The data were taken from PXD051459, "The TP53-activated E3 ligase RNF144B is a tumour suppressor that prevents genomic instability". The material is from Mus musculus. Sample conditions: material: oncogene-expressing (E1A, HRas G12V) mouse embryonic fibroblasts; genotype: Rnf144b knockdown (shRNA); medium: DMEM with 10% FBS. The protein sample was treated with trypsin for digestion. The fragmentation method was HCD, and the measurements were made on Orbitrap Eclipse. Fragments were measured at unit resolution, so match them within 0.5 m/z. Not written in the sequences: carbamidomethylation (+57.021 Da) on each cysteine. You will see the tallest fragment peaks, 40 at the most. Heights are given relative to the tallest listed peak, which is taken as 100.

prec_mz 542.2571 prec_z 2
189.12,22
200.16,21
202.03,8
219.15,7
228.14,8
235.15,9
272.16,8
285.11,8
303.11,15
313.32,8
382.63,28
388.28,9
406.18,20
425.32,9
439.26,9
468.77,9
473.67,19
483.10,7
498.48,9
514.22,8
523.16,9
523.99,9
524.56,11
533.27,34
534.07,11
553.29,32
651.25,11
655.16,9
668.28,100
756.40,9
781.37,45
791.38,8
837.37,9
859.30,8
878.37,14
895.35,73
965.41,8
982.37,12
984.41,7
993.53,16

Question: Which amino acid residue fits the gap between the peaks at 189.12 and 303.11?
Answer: Taking the difference yields 113.99, in agreement with asparagine (N), residue mass 114.04.

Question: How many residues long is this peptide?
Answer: 9 residues in total.

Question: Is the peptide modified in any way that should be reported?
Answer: No modification to report.

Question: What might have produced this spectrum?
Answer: TSNIDNTYR (0.99)

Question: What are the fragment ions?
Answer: b2 (189.12), b3-H2O (285.11), b3 (303.11), y3 (439.26), b5-NH3 (514.22), parent-H2O 2+ (533.27), y4 (553.29), y5-NH3 (651.25), y5 (668.28), y6 (781.37), y7-NH3 (878.37), y7 (895.35), y8-NH3 (965.41), y8 (982.37)

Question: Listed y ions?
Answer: y3, y4, y5, y6, y7 and y8.

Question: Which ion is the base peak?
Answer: The identity of the m/z 668.28 peak is y5: the last 5 residues (DNTYR), charge 1+.

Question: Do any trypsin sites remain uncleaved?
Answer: None.

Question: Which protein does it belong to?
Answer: tRNA (guanine(37)-N(1))-methyltransferase (Trmt5, Q9D0C4), residues 233 to 241.